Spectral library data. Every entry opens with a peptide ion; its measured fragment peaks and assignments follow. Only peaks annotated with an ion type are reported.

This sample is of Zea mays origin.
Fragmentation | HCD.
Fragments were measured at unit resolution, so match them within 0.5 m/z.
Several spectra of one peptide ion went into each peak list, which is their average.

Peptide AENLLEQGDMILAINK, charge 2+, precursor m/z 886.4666
261.19: 100 y2
445.38: 100 y4
1231.72: 97 y11
558.47: 91 y5
428.27: 90 b4
974.62: 85 y9
400.28: 76 a4
1232.74: 61 y11 M+1
374.28: 60 y3
1344.82: 58 y12
1102.67: 56 y10
1345.80: 44 y12 M+1
541.40: 37 b5
183.20: 36 b2-H2O
975.65: 35 y9 M+1
1103.67: 33 y10 M+1
446.33: 33 y4 M+1
671.55: 32 y6
1214.73: 31 b11
243.20: 24 y2-H2O
1213.73: 22 y11-H2O
375.26: 19 y3 M+1
729.45: 17 y13^2
1101.59: 11 b10
287.17: 10 a3
Certainty: very strong

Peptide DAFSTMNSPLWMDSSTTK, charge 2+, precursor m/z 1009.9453
1165.61: 100 y10
1366.72: 55 y12
769.45: 49 y7
1252.63: 47 y11
955.43: 42 y8
1166.65: 40 y10 M+1
523.35: 38 y5
638.33: 34 y6
1497.79: 32 y13
334.31: 27 b3
187.08: 26 b2
129.22: 24 y1-H2O
504.27: 22 b5-H2O
1367.79: 19 y12 M+1
436.35: 19 y4
403.25: 17 b4-H2O
524.29: 17 y5 M+1
956.46: 17 y8 M+1
1253.55: 14 y11 M+1
349.21: 14 y3
639.37: 14 y6 M+1
770.44: 13 y7 M+1
Certainty: very strong